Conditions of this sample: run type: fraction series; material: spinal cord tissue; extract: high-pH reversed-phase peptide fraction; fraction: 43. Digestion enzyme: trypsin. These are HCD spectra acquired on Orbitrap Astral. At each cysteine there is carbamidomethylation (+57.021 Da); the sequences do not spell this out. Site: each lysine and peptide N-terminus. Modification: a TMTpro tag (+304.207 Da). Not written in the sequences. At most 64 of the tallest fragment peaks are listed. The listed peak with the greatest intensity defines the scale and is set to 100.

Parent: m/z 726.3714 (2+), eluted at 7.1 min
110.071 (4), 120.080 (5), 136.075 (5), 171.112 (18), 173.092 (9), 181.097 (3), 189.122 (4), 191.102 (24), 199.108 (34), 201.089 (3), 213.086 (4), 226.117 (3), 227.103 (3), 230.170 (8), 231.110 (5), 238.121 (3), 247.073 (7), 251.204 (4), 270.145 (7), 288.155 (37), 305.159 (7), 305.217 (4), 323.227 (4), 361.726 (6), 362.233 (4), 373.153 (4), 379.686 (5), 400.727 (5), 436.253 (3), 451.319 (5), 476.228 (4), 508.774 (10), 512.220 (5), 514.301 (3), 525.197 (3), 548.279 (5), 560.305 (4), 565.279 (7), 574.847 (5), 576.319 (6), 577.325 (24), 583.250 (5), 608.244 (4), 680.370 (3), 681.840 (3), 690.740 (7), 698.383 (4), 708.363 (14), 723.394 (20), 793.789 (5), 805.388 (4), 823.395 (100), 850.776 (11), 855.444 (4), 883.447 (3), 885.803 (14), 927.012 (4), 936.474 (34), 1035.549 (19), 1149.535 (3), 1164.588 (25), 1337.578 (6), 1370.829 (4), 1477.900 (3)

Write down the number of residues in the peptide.
Number of residues: 11.

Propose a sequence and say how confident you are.
GTNMDIVEPTA (confidence 99%)

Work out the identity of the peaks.
823.395 = b5; 288.155 = y3; 199.108 = int. PT; 936.474 = b6; 1164.588 = b8; 191.102 = y2; 577.325 = b3; 1035.549 = b7; 171.112 = int. PT-CO; 708.363 = b4; 173.092 = y2-H2O; 247.073 = int. MD; 270.145 = y3-H2O; 805.388 = b5-H2O; 560.305 = b3-NH3; 362.233 = b1; 181.097 = int. PT-H2O; 227.103 = int. EP; 680.370 = a4

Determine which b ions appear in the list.
b1, b3, b4, b5, b6, b7 and b8.